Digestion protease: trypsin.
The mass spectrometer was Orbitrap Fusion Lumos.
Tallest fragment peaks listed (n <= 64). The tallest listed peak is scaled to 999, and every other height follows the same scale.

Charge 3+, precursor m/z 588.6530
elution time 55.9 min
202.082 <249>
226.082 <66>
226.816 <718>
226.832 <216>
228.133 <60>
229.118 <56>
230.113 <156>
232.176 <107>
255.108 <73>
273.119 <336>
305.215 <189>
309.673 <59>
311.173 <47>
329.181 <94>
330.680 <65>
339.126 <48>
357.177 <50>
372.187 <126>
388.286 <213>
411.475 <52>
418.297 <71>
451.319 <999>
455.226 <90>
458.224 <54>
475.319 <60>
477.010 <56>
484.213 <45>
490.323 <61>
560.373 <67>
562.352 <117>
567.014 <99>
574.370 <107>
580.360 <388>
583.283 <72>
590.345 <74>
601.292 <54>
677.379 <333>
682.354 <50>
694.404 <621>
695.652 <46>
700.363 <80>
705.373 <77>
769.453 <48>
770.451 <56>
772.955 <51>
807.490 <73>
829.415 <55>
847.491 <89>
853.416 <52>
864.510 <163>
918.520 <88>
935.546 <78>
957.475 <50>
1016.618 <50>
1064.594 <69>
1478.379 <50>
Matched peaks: 451.319 y1, 580.360 y2, 694.404 y3, 807.490 y4, 864.510 y5, 935.546 y6, 1064.594 y7, 202.082 b2, 273.119 b3, 372.187 b4, 601.292 b6, 700.363 b7, 562.352 y2-H2O, 677.379 y3-NH3, 847.491 y5-NH3, 918.520 y6-NH3, 255.108 b3-H2O, 455.226 b5-H2O, 583.283 b6-H2O, 682.354 b7-H2O, 228.133 internal-QV, 229.118 internal-VE, 230.113 internal-TQ, 311.173 internal-VTQ-H2O, 329.181 internal-VTQ, 357.177 internal-QVE, 458.224 internal-TQVE, 305.215 intact tag
Top candidate: NSAVTQVEAGLNEK(tmtpro)
Probability correct: 99%
Calculated monoisotopic mass: 1762.9386 Da; Intensity explained: 64%; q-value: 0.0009; Source protein: Putative Zn-dependent protease (tldD, Q6MPA1)